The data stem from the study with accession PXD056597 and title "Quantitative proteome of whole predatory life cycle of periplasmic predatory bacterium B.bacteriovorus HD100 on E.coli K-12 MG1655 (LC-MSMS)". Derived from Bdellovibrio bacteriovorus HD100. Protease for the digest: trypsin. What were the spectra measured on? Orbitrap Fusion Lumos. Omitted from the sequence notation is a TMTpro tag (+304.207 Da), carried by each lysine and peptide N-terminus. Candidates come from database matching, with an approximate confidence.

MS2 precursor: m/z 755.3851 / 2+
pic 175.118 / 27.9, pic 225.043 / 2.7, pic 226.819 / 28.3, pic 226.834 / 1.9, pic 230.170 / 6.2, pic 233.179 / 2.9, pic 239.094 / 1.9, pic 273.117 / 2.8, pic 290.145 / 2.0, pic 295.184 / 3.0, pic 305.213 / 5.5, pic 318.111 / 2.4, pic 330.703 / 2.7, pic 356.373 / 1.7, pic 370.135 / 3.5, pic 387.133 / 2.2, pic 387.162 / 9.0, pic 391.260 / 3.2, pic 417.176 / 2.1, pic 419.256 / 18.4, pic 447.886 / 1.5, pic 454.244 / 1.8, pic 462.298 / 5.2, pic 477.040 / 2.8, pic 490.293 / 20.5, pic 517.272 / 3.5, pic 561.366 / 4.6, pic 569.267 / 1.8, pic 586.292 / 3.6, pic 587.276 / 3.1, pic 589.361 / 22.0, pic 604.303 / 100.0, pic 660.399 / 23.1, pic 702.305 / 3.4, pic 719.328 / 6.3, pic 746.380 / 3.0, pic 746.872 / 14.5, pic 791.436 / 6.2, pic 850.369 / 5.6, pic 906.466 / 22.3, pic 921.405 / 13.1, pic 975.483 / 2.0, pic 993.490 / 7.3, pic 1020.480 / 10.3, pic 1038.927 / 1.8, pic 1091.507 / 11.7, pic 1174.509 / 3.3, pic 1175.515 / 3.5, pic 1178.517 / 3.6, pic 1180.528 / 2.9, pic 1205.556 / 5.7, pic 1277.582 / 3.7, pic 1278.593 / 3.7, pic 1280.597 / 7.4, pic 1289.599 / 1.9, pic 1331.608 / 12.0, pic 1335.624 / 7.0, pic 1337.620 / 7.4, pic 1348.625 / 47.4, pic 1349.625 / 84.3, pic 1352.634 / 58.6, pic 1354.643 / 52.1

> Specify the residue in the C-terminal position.
R (arginine).

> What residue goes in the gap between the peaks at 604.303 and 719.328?
Difference 115.025, in line with aspartate (D) (residue mass 115.027).

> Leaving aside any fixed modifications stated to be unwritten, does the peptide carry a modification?
No modifications to list.

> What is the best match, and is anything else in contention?
NAVAMDSLNDR, secure

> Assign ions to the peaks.
y1 = 175.118, y2-NH3 = 273.117, y2 = 290.145, intact tag = 305.213, internal-AMD = 318.111, y3-NH3 = 387.162, a1 = 391.260, y7-NH3++ = 417.176, b1 = 419.256, a2 = 462.298, b2 = 490.293, y4 = 517.272, a3 = 561.366, y5-H2O = 586.292, y5-NH3 = 587.276, b3 = 589.361, y5 = 604.303, b4 = 660.399, y6-NH3 = 702.305, y6 = 719.328, p-H2O++ = 746.380, p-NH3++ = 746.872, b5 = 791.436, y7 = 850.369, b6 = 906.466, y8 = 921.405, b7-H2O = 975.483, b7 = 993.490, y9 = 1020.480, y10 = 1091.507

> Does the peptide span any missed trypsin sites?
None.